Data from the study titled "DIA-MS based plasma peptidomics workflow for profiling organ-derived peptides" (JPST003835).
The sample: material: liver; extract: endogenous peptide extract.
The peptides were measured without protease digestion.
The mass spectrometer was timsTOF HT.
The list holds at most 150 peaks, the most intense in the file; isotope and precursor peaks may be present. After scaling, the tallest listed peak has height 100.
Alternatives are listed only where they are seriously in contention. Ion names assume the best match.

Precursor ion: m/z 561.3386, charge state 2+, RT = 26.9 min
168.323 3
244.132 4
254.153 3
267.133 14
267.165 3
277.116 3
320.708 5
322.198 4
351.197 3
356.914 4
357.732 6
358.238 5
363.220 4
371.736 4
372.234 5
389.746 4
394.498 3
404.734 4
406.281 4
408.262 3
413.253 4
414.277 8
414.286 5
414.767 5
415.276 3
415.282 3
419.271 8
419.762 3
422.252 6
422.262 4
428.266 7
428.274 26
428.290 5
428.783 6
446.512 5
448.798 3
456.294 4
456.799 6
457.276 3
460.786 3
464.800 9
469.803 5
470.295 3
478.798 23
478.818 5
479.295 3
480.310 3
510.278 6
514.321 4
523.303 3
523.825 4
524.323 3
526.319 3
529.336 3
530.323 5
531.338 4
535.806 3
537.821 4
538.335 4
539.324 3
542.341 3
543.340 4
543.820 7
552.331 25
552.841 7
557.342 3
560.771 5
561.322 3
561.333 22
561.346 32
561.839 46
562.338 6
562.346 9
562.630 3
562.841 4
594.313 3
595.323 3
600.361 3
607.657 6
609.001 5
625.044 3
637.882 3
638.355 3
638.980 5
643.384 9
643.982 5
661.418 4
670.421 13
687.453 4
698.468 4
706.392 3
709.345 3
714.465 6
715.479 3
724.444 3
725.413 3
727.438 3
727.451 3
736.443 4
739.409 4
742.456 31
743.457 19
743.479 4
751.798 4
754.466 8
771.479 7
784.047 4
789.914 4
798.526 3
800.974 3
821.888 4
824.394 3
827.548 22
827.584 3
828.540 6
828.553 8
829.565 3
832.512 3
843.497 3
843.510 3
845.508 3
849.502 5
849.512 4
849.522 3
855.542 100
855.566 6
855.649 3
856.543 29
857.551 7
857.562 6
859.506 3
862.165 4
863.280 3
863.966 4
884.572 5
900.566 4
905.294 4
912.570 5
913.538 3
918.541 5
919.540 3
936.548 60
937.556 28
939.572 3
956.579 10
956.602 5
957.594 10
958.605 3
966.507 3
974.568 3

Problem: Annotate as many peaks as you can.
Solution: 267.133 is y2; 322.198 is b6^2; 363.220 is b7-NH3^2; 371.736 is b7^2; 419.271 is b8-H2O^2; 419.762 is b8-NH3^2; 428.274 is b8^2; 478.798 is b9^2; 479.295 is b9^2 13C; 523.825 is y9-H2O^2; 524.323 is y9-H2O^2 13C; 542.341 is b5; 552.331 is precursor-H2O^2; 643.384 is b6; 714.465 is a7; 724.444 is b7-H2O; 736.443 is y6; 742.456 is b7; 743.457 is b7 13C; 827.548 is a8; 828.553 is a8 13C; 849.512 is y7; 855.542 is b8; 856.543 is b8 13C; 857.551 is b8 13C2; 918.541 is y8-H2O; 919.540 is y8-H2O 13C; 936.548 is y8; 937.556 is y8 13C; 939.572 is b9-NH3; 956.579 is b9

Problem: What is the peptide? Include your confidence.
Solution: GKSIRTVLTF - high, 99%

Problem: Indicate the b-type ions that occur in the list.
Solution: b5, b6, b7, b8 and b9.

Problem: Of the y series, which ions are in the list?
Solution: y2, y6, y7 and y8.

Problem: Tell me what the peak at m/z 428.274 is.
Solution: The signal at m/z 428.274 corresponds to b8^2, namely the first 8 residues (GKSIRTVL), charge 2+.